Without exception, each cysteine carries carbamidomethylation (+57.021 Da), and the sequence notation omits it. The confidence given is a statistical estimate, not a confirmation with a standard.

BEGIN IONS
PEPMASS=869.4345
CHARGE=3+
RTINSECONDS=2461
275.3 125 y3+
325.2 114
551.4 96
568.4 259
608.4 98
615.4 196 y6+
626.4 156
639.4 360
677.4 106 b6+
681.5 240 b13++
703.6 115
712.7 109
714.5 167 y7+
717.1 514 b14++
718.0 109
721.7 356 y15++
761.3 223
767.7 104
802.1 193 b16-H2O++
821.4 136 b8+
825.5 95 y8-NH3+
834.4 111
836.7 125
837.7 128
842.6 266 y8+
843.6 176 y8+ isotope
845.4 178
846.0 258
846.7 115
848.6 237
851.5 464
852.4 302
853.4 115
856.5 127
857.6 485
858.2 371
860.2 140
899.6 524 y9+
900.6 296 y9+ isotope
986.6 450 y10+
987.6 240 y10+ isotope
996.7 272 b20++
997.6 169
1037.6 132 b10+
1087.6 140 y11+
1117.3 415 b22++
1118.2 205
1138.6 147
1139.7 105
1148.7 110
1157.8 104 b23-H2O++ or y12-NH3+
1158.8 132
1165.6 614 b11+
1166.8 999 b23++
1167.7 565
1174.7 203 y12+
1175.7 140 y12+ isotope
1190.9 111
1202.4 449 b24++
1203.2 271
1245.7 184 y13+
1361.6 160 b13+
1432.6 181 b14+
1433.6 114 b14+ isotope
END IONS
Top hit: FVAQACGSSEQPVASTSGQVQLVAGK (firm)
Formula: C110H180N32O39S
Matched intensity: 55%
Cleavages seen: 15 of 25
Protein match: tRNA-binding domain-containing protein (CHLRE_03g145967v5, A0A2K3DVD7)
Position in protein: 12-37
Organism: Chlamydomonas reinhardtii

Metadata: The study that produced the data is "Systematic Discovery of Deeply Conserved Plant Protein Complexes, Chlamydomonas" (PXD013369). The sample analysed here came from Chlamydomonas reinhardtii. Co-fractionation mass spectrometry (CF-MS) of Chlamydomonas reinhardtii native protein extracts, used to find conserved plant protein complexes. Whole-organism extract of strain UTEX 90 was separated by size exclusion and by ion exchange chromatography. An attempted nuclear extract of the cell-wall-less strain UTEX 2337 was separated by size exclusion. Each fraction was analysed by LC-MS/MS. The sample: run type: fraction series; material: whole cells; fraction: 50. The enzyme used for digestion was trypsin. The data were collected using CID fragmentation. Fragment masses are of low resolution, good to about 0.5 m/z.